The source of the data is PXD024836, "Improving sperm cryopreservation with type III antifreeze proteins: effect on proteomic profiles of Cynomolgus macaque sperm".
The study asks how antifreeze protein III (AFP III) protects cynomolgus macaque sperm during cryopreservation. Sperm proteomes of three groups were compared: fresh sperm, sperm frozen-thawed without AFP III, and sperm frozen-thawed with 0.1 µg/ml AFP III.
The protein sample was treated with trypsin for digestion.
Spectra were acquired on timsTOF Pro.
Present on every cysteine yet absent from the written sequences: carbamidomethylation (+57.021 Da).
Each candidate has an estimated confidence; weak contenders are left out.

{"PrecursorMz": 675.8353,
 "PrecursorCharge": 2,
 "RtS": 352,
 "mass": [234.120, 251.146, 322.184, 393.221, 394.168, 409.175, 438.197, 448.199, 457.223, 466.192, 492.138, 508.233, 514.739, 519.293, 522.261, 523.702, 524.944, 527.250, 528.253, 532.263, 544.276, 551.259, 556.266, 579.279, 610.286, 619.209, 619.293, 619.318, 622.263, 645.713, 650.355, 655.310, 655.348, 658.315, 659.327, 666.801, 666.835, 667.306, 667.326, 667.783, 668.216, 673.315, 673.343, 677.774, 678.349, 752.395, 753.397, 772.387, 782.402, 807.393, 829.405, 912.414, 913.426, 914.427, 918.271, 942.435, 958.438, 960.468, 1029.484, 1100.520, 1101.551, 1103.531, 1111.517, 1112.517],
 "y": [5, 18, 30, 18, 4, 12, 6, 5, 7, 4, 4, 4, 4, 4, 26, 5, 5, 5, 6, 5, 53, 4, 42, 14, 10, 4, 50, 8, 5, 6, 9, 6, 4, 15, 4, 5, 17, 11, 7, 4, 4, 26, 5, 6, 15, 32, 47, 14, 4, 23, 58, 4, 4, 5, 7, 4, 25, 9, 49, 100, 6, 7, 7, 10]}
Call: LHAAEGVEPGSQR
ID confidence: very high, 99%
Modifications: none
Monoisotopic mass: 1349.6688 Da
Error: -9.4 ppm
Intensity explained: 64%
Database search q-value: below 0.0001
Measured neutral mass: 1349.656 Da
Assignments:
| m/z | ion |
|---|---|
| 251.146 | b2 |
| 322.184 | b3 |
| 393.221 | b4 |
| 409.175 | HAAE internal |
| 522.261 | b5 |
| 527.250 | y5-NH3 |
| 544.276 | y5 |
| 579.279 | b6 |
| 610.286 | y12-H2O^2 |
| 619.293 | y12^2 |
| 650.355 | a7 |
| 655.310 | y6-H2O |
| 666.835 | precursor-H2O^2 |
| 667.326 | precursor-NH3^2 |
| 673.315 | y6 |
| 678.349 | b7 |
| 772.387 | y7 |
| 807.393 | b8 |
| 829.405 | y8 |
| 958.438 | y9 |
| 1029.484 | y10 |
| 1100.520 | y11 |